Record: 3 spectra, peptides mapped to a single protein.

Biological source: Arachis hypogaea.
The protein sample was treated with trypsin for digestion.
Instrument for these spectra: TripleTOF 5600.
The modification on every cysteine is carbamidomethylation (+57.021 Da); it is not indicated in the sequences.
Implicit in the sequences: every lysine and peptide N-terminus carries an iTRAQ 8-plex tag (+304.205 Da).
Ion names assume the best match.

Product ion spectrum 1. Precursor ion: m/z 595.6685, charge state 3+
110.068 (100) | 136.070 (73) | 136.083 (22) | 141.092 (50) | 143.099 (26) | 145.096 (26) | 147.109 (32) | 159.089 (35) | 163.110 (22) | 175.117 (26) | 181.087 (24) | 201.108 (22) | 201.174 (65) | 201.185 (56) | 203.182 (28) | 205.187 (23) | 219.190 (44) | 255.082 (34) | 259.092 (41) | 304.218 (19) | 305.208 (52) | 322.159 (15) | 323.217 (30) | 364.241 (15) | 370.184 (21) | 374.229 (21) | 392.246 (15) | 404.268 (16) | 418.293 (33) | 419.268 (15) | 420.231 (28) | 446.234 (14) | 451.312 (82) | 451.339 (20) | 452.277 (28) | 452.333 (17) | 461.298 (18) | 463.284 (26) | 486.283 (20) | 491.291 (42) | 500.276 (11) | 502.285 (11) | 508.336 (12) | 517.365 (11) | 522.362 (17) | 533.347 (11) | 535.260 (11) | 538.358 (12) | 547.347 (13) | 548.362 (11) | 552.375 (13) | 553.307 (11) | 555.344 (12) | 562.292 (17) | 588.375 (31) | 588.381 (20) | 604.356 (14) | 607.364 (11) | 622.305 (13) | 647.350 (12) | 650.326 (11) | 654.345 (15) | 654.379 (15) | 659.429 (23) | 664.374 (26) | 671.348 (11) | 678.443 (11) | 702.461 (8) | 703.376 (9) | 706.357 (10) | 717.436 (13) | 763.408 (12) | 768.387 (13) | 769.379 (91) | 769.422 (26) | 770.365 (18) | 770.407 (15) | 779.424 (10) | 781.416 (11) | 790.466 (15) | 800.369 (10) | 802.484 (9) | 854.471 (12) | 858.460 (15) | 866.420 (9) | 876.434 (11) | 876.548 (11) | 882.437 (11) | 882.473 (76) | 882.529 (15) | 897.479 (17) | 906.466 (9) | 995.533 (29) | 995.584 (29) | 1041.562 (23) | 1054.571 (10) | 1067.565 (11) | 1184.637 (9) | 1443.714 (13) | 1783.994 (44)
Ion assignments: 159.09 imm W; 451.31 y(1); 452.28 y(5)^2; 491.29 b(1); 588.38 y(2); 654.35 b(2); 769.38 b(3); 790.47 y(4); 854.47 a(4); 882.47 b(4); 995.53 b(5)
Matches:
  WYDLLMAHK, probability 0.99

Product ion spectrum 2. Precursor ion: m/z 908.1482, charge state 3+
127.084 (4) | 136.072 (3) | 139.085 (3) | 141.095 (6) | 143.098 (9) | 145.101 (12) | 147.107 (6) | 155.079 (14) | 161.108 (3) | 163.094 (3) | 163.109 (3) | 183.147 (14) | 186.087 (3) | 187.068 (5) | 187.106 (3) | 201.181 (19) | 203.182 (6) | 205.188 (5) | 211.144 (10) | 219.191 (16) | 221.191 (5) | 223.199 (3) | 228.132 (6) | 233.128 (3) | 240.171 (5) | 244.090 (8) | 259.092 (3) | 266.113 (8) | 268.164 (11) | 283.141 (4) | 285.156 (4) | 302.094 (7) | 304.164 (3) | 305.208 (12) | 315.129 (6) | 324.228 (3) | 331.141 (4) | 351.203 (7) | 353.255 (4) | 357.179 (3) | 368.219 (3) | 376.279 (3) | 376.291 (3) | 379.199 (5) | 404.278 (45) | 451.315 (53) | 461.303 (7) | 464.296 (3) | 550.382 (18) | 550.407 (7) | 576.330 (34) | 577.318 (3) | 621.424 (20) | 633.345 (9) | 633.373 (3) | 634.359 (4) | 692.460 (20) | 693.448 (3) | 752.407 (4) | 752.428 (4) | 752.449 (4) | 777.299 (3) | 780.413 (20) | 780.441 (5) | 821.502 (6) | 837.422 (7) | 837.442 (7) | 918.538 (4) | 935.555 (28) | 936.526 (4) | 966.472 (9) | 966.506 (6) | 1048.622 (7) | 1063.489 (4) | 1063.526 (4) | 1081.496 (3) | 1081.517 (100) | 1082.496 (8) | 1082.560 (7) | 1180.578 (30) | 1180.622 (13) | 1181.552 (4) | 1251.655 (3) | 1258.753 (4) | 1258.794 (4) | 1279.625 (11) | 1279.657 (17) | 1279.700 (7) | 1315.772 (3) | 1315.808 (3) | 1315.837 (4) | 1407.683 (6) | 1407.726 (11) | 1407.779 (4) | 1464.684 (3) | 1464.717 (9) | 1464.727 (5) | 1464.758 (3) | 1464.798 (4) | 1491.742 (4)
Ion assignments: 183.15 int. PL-CO; 186.09 int. QG; 211.14 int. PL; 228.13 int. VQ; 244.09 int. NE; 268.16 int. GPL; 283.14 int. QGP; 285.16 int. VQG; 315.13 int. NEA; 324.23 int. PLI; 357.18 int. INE; 376.29 a(1); 404.28 b(1); 451.32 y(1); 461.30 b(2); 550.38 y(2); 576.33 b(3); 621.42 y(3); 633.35 b(4); 692.46 y(4); 752.43 a(5); 780.41 b(5); 821.50 y(5); 837.44 b(6); 918.54 y(6)-NH3; 935.56 y(6); 966.47 b(7); 1048.62 y(7); 1063.49 b(8)-H2O; 1081.52 b(8); 1180.58 b(9); 1251.66 a(10); 1258.75 y(9); 1279.66 b(10); 1315.77 y(10); 1407.73 b(11); 1464.73 b(12)
Matches:
  VGDGFGEDVVQGPLINEAAVK, probability 0.99

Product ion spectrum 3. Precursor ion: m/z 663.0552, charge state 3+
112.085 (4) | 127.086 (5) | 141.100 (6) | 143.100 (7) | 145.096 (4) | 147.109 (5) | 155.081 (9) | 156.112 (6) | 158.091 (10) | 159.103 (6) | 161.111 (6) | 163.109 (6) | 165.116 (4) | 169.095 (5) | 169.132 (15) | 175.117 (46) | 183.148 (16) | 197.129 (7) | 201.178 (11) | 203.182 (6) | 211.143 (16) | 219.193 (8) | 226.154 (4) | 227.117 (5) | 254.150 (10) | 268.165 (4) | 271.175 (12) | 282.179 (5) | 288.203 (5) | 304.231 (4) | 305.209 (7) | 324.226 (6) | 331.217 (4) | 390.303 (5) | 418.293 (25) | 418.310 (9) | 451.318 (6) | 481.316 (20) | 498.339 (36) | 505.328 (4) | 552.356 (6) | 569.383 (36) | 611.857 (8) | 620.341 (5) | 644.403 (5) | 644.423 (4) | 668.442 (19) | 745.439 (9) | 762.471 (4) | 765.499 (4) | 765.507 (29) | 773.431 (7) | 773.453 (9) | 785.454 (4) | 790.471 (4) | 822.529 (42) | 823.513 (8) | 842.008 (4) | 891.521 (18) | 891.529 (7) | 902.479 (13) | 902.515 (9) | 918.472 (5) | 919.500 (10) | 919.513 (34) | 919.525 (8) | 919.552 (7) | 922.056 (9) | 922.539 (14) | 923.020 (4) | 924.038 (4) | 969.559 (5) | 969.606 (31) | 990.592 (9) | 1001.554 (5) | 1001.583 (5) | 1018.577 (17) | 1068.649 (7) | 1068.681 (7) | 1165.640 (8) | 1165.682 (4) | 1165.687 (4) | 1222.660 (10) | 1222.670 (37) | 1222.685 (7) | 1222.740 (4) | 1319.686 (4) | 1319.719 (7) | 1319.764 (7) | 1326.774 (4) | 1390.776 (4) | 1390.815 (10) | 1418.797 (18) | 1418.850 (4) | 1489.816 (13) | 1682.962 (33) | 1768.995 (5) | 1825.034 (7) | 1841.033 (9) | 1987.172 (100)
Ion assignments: 112.09 imm R-NH3; 127.09 int. GP-CO; 155.08 int. GP; 158.09 y(1)-NH3; 169.10 int. AP; 169.13 int. PV-CO; 175.12 y(1); 183.15 int. PL-CO; 197.13 int. PV; 211.14 int. PL; 254.15 int. GPV; 268.17 int. PVA; 271.18 y(2)-NH3; 282.18 int. APL; 288.20 y(2); 305.21 cleaved tag; 324.23 int. PLL; 331.22 b(3)^2; 390.30 a(1); 418.29 b(1); 481.32 y(4)-NH3; 498.34 y(4); 505.33 b(2); 552.36 y(5)-NH3; 569.38 y(5); 644.40 b(3)-NH3; 668.44 y(6); 762.47 a(4); 765.50 y(7); 773.45 b(4)-NH3; 785.45 y(14)^2; 790.47 b(4); 822.53 y(8); 891.52 a(5); 902.48 b(5)-NH3; 919.51 b(5); 969.61 y(9); 990.59 a(6); 1001.55 b(6)-NH3; 1018.58 b(6); 1068.65 y(10); 1165.64 b(7); 1222.67 b(8); 1319.72 b(9); 1418.80 b(10); 1489.82 b(11); 1682.96 b(13)-NH3
Matches:
  ISREEVFGPVAPLLR, probability 0.99

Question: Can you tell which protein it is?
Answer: Succinate-semialdehyde dehydrogenase (Ahy_A07g035935, A0A445CEU3).

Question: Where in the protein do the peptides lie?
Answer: WYDLLMAHK (132-140), VGDGFGEDVVQGPLINEAAVK (371-391), ISREEVFGPVAPLLR (435-449).

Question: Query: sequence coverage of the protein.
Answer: Coverage: 45 of 539 residues, 8%.